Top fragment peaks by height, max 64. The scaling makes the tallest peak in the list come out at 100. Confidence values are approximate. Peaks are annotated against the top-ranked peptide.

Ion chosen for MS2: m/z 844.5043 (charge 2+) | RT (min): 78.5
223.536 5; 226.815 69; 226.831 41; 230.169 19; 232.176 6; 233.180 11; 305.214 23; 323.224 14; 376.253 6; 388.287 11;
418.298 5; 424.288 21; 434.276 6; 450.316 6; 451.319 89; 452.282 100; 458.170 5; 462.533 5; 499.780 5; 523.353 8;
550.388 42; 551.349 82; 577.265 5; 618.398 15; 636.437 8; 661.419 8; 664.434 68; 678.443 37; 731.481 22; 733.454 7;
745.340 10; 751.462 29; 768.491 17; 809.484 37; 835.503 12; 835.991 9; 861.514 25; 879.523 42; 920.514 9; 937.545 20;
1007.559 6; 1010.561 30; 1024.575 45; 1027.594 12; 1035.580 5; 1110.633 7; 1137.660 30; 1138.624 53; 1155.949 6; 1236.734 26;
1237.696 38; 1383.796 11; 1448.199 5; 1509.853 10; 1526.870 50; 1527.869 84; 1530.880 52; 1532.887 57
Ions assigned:
305.214	tag ion
424.288	a1
451.319	y1
452.282	b1
523.353	a2
550.388	y2
551.349	b2
636.437	a3
661.419	y3-NH3
664.434	b3
678.443	y3
733.454	b4-H2O
751.462	b4
809.484	y4
835.503	precursor-H2O++
835.991	precursor-NH3++
861.514	b5-H2O
879.523	b5
920.514	y5-NH3
937.545	y5
1007.559	y6-NH3
1010.561	b6
1024.575	y6
1110.633	a7
1137.660	y7
1138.624	b7
1236.734	y8
1237.696	b8
Match: (tmtpro)-FVLSQMQVK(tmtpro)
Confidence: high, 99%
Alternatives: none
Modifications: a TMTpro tag on the N-terminus and a TMTpro tag on K9
Explained intensity: 61%
Bond coverage: 8 of 8
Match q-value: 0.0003
From protein: TPR-domain containing protein (Bd0126, Q6MRG0)
Precursor neutral mass: 1686.994 Da
Residues whose order the peaks leave open: none

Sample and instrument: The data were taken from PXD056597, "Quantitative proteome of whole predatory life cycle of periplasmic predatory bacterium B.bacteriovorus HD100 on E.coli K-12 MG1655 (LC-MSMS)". The analysed material came from Bdellovibrio bacteriovorus HD100. Experimental condition: strain: HD100 and K-12 MG1655; material: cell pellet; genotype: wild type; medium: Ca/HEPES buffer. The proteins were cleaved with trypsin. For these measurements the instrument was Orbitrap Fusion Lumos.